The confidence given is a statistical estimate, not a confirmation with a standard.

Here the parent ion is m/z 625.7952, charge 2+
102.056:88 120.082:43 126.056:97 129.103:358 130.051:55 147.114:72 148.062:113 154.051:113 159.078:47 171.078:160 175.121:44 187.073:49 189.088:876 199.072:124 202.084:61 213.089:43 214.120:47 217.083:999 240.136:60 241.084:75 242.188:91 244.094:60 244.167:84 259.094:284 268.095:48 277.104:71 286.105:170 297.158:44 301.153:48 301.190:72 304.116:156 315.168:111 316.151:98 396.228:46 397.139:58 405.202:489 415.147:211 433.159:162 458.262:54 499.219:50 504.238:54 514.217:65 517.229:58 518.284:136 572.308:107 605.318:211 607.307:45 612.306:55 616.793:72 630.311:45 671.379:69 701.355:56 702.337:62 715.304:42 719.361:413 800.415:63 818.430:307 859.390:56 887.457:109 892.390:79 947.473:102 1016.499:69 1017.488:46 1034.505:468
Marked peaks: y1 at 148.062, y2 at 277.104, y3 at 405.202, y4 at 518.284, y5 at 605.318, y6 at 719.361, y7 at 818.430, y8 at 947.473, y9 at 1034.505, b2 at 217.083, b3 at 304.116, b4 at 433.159, y1-H2O at 130.051, y2-H2O at 259.094, y6-H2O at 701.355, y6-NH3 at 702.337, y7-H2O at 800.415, y9-H2O at 1016.499, y9-NH3 at 1017.488, b2-H2O at 199.072, b3-H2O at 286.105, b4-H2O at 415.147, b5-H2O at 514.217, a2 at 189.088, parent-H2O++ at 616.793, int(NS) at 202.084, int(VN) at 214.120, int(LK) at 242.188, int(NSL-H2O) at 297.158, int(VNS) at 301.153, int(NSL) at 315.168, int(SEV) at 316.151, int(SLKE) at 458.262, imm. E at 102.056
Proposed sequence: SESEVNSLKEE
How sure: 99%
Modified residues: none | Error: +6.8 ppm | Share of listed intensity explained: 74% | Cleavages seen: 9 of 10 | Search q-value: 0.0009 | Residues whose order the peaks leave open: S1-E2

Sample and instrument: Recorded for this sample: run type: standard; material: synthetic tryptic peptide pool. Instrument: Orbitrap Fusion ETD (fragmentation by HCD). The sample consists of synthetic peptides.